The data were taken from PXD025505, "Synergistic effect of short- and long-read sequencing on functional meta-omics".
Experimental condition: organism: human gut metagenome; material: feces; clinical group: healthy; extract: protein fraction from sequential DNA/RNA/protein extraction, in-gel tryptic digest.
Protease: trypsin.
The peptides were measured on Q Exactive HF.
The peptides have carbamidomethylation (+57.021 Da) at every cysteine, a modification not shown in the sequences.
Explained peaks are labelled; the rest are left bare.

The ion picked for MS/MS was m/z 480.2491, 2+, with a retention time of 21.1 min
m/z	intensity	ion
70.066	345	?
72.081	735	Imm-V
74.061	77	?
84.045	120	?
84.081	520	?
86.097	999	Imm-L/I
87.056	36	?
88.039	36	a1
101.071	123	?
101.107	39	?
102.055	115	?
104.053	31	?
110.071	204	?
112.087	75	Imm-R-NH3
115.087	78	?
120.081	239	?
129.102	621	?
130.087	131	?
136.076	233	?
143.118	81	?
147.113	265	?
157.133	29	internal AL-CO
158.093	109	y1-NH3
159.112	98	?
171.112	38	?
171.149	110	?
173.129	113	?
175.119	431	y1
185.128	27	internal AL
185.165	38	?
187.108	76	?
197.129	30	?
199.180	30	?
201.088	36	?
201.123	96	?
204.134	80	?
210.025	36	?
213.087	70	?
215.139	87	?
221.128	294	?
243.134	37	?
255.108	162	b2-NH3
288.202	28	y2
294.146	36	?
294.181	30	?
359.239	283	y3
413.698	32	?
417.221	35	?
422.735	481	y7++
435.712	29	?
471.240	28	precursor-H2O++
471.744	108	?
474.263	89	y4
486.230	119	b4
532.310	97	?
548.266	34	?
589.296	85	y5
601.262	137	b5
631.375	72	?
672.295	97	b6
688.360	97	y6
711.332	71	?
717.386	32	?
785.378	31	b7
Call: DRVDDALR
Probability: 99%
Modifications: none; Elemental formula: C38H66N14O15; Precursor error: +0.5 ppm; Explained intensity: 44%; Bond coverage: 7 of 7; Observed mass: 958.484 Da; Order taken from the database: none